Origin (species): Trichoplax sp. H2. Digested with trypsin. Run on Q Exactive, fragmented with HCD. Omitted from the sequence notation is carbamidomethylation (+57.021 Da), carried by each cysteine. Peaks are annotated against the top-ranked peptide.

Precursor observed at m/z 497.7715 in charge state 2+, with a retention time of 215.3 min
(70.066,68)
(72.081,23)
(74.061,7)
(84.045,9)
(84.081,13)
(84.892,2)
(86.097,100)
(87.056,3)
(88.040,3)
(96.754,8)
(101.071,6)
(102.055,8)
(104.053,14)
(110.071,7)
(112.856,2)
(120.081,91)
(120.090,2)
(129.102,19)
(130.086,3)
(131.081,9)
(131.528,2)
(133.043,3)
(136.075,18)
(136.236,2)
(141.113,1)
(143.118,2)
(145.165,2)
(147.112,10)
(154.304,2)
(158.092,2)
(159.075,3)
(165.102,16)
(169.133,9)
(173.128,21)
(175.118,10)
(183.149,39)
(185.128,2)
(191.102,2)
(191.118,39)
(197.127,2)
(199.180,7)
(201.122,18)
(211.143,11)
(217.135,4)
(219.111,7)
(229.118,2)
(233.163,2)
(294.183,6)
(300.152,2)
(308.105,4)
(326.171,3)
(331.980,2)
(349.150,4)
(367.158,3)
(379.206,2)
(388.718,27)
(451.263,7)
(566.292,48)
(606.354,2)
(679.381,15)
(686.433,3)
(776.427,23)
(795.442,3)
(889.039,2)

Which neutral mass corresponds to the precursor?
993.528 Da, obtained as 2 × (m/z − 1.00728).

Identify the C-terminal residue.
R = arginine.

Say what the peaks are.
175.118 [y1], 451.263 [y3], 566.292 [y4], 679.381 [y5], 776.427 [y6], 388.718 [y6(2+)], 219.111 [b2], 158.092 [y1-NH3], 191.118 [a2], 183.149 [int PI-CO], 201.122 [int ID-CO], 211.143 [int PI], 229.118 [int ID], 326.171 [int PID], 70.066 [Imm-P], 86.097 [Imm-L/I], 88.040 [Imm-D], 120.081 [Imm-F], 136.075 [Imm-Y]

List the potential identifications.
AFPIDLYR
Est. probability: 99%

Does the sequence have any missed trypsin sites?
None were missed.